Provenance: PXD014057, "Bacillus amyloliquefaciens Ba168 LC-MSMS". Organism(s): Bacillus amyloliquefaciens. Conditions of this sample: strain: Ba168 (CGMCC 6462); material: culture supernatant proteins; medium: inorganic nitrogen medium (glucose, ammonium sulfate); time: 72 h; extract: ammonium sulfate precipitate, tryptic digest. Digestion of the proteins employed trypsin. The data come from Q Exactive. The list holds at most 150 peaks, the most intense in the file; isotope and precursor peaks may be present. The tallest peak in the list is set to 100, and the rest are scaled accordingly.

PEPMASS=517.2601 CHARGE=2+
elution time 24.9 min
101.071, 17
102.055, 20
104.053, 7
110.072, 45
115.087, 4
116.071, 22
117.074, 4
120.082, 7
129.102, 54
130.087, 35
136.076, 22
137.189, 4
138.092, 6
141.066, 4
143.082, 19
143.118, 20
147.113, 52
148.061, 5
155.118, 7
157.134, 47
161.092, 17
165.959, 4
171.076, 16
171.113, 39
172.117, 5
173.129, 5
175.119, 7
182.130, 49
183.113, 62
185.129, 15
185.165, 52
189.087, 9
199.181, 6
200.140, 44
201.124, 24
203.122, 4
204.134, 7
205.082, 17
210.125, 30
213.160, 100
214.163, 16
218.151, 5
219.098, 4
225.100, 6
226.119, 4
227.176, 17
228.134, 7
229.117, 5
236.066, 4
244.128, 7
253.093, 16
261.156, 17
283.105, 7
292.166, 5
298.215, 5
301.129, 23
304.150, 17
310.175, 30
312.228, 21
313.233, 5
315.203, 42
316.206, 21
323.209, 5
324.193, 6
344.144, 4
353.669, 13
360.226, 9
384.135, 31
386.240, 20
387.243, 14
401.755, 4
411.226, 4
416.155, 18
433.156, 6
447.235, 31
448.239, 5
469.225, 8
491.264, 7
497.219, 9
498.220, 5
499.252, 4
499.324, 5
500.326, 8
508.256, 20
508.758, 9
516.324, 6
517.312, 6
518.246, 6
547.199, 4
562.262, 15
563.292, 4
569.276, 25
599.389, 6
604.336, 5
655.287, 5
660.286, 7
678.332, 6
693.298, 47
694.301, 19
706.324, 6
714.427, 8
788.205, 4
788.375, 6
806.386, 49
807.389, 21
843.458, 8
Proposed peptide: QVIMDHYK, confident
Mods: none; Elemental formula: C46H72N12O13S; Explained intensity: 40%; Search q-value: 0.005; Organism: Bacillus amyloliquefaciens; Measured neutral mass: 1032.506 Da
Ions assigned: 147.11 -> y1 +K, 310.18 -> y2 +Y, 447.24 -> y3 +H, 562.26 -> y4 +D, 693.30 -> y5 +M, 806.39 -> y6 +I, 228.13 -> b2 +QV, 129.10 -> y1-H2O, 130.09 -> y1-NH3, 292.17 -> y2-H2O, 788.38 -> y6-H2O, 210.13 -> b2-H2O, 323.21 -> b3-H2O, 324.19 -> b3-NH3, 569.28 -> b5-H2O, 353.67 -> b6-H2O(2+), 101.07 -> a1, 200.14 -> a2, 508.26 -> prec-H2O(2+), 384.14 -> internal MDH, 416.16 -> internal DHY, 497.22 -> internal IMDH, 547.20 -> internal MDHY, 104.05 -> immonium M, 110.07 -> immonium H, 136.08 -> immonium Y, 448.24 -> y3 13C, 498.22 -> internal IMDH 13C, 508.76 -> prec-H2O(2+) 13C, 694.30 -> y5 13C, 807.39 -> y6 13C